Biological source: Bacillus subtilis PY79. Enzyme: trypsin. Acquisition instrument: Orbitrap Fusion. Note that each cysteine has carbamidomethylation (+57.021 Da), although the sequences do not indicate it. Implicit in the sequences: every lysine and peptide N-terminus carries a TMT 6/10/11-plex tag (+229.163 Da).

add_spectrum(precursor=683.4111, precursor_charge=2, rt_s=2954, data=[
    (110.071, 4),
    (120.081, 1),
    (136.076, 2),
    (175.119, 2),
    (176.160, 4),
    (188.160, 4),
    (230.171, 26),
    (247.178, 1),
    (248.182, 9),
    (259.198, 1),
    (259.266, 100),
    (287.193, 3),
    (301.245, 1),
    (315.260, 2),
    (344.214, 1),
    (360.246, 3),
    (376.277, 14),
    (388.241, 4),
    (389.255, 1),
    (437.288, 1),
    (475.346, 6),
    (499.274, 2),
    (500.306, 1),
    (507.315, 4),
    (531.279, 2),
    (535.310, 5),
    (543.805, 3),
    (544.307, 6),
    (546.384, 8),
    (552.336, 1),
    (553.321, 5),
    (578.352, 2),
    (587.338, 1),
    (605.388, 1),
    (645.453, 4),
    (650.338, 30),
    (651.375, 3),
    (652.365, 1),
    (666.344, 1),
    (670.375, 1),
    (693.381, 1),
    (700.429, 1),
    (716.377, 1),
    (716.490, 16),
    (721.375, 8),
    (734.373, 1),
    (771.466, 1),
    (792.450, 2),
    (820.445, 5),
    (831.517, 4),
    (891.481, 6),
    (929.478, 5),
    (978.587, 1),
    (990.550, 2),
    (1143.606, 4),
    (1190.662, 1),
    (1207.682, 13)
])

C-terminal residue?
Residue: lysine (K).

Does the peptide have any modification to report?
Yes, the following: deamidation on N4.

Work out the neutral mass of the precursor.
The calculation (m/z − 1.00728) × 2 returns 1364.808 Da.

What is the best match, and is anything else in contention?
#1 GTFN(+0.98)AVAVK - 99%

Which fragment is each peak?
120.08 is Imm-F, 230.17 is cleaved tag, 259.20 is a1, 287.19 is b1, 360.25 is a2, 376.28 is y1, 388.24 is b2, 475.35 is y2, 507.32 is a3, 535.31 is b3, 546.38 is y3, 645.45 is y4, 650.34 is b4, 693.38 is a5, 716.49 is y5, 721.38 is b5, 792.45 is a6, 820.45 is b6, 831.52 is y6, 891.48 is b7, 978.59 is y7, 990.55 is b8

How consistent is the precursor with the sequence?
Since the calculated m/z is 683.4107, the error works out to +0.5 ppm.

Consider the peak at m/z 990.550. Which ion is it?
Ion b8 is the peak at m/z 990.550: the first 8 residues (GTFNAVAV), charge 1+.

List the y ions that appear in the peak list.
y1, y2, y3, y4, y5, y6 and y7.